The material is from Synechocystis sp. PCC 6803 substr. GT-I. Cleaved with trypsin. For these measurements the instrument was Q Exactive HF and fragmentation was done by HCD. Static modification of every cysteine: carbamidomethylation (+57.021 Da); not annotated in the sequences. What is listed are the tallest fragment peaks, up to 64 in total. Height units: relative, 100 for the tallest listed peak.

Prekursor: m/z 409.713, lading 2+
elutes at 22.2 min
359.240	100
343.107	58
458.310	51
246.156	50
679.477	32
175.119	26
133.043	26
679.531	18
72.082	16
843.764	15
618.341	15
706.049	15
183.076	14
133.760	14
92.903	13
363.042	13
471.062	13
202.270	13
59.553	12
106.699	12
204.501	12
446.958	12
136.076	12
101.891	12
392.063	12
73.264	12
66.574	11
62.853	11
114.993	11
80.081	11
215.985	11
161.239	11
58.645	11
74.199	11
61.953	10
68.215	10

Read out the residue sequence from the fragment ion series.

At charge 2+, a precursor m/z of 409.713 gives a neutral mass of 817.411 Da.

For the y series, read from the C-terminus and start from water plus a proton (19.018):
y1 175.119: +156.101 = R
y2 246.156: +71.037 = A
y3 359.240: +113.084 = L/I
y4 458.310: +99.070 = V
y5 618.341: +160.031 = C(+57.02)
Mass difference, last y ion to MH+: 200.08 = a gap (could be A + E, in either order)

These steps get as far as <200.08>CVLAR, leaving the gaps open. Read L as L or I.

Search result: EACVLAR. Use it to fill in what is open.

200.08: EA, 200.080 by calculation
Total: 817.412 Da calculated, 817.411 Da from the precursor.

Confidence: 99%
Marked peaks: 359.240 y3; 343.107 b3-18; 458.310 y4; 246.156 y2; 175.119 y1; 133.043 Imm-C(cam); 72.082 Imm-V; 618.341 y5; 183.076 b2-18